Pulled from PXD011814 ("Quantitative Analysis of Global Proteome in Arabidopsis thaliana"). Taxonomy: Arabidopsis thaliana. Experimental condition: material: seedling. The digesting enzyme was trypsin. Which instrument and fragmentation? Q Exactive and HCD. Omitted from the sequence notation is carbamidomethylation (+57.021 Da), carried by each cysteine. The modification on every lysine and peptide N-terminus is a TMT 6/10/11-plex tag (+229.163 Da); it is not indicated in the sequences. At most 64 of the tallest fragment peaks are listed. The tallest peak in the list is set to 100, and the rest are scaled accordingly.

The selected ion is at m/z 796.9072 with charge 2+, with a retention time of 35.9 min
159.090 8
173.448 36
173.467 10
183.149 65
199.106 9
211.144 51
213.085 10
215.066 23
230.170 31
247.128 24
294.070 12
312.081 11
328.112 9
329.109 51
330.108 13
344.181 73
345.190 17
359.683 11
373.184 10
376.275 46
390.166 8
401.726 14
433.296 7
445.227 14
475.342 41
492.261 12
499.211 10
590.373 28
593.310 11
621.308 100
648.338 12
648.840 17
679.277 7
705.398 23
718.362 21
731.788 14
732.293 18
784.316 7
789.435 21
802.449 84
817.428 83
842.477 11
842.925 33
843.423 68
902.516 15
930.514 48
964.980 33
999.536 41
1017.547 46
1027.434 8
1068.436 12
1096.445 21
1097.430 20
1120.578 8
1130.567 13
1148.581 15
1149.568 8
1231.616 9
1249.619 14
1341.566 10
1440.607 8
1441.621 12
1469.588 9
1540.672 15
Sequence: DFEPVLSMTPLN[+0.9840], probability 99%
Mods: deamidation on N12 | Elemental formula: C69[13C]4H114N13[15N]O23S | Precursor error: -0.5 ppm | Matched intensity: 38% | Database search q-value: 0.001 | Precursor neutral mass: 1591.800 Da | Order not shown by the fragments: D1-F2, L11-N12
Identified fragments: 621.308 b3; 817.428 b5; 344.181 y3; 930.514 b6; 1017.547 b7; 999.536 b7-H2O; 230.170 cleaved tag; 247.128 y2; 789.435 a5; 718.362 b4; 902.516 a6; 1148.581 b8; 1249.619 b9; 445.227 y4; 1130.567 b8-H2O; 492.261 b2; 593.310 a3; 1231.616 b9-H2O